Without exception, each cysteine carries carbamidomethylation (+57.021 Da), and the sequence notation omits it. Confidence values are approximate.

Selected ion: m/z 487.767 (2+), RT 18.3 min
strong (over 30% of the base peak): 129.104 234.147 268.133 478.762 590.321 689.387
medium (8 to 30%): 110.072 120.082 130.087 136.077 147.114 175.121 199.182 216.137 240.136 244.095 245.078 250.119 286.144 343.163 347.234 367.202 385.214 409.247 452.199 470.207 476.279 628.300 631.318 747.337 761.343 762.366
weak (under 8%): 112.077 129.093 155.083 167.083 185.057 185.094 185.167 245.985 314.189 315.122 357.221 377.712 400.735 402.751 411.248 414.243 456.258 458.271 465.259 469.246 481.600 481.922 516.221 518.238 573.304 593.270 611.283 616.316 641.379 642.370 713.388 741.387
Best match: [+27.9949]-EKVNELSK
Estimated probability: 0.90
Monoisotopic mass: 973.5080 Da; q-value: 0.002; Protein match: Alpha-S1-casein (CSN1S1, P02662); Neutral mass: 973.519 Da; Residues the ladder does not order: none
Marked peaks: y1-H2O at 129.104, y6 at 689.387, y5 at 590.321, y2 at 234.147, b2-H2O at 268.133, precursor-H2O²⁺ at 478.762, y1 at 147.114, int VNE at 343.163, b3 at 385.214, y3 at 347.234, y1-NH3 at 130.087, b3-H2O at 367.202, int NE at 244.095, b2 at 286.144, y4 at 476.279, y2-H2O at 216.137, b5 at 628.300, y7²⁺ at 409.247, y7-NH3²⁺ at 400.735, b6 at 741.387, a3 at 357.221, a6 at 713.388, y4-H2O at 458.271

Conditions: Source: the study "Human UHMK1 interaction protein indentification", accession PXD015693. The sample material stems from Homo sapiens. Recorded for this sample: strain: HEK293T; material: cells; extract: anti-Flag M2 immunoprecipitate, SDS-PAGE gel; method: LCQ Classic ion trap MS/MS. The peptides result from digestion with trypsin. Method used for fragmentation: HCD.